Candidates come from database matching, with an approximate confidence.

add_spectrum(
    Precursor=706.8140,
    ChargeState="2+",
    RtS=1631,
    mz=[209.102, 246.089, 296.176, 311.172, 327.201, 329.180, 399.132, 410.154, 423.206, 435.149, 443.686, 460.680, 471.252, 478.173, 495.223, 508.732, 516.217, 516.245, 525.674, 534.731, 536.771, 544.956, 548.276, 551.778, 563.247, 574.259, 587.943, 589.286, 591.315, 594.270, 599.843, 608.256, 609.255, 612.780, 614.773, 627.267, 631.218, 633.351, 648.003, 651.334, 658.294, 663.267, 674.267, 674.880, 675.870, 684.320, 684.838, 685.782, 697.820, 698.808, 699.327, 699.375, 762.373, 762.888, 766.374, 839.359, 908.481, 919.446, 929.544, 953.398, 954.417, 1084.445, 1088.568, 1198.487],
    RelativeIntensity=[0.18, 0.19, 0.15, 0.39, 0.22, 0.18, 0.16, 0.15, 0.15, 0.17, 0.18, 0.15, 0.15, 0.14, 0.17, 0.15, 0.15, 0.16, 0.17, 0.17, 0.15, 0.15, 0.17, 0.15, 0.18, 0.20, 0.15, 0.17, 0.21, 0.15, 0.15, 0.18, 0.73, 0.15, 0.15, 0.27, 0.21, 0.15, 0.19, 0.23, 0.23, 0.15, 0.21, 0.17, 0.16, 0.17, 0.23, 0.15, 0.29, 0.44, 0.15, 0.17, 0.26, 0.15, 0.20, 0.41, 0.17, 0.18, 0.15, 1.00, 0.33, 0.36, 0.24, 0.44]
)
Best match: ITNMNMVTDMDK [0.90]
Molecular formula: C56H97N15O21S3 | Theoretical neutral mass: 1411.6146 Da | Precursor mass error: -0.8 ppm | From protein: SPFH domain / Band 7 family protein (BB050_02914, A0AAC9D108) | Residues whose order the peaks leave open: I1-T2, M6-V7, T8-K12
What each peak is: b3-H2O = 311.17; b3 = 329.18; b5 = 574.26; y5 = 609.26; y7 = 839.36; y8 = 953.40; y9 = 1084.45; y10 = 1198.49

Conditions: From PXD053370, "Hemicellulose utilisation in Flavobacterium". Sample origin: Flavobacterium sp. F52. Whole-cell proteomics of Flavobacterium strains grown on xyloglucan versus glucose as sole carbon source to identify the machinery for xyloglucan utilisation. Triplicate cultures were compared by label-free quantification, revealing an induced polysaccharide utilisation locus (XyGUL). Proteins were digested with trypsin. Spectrometer: Orbitrap Fusion.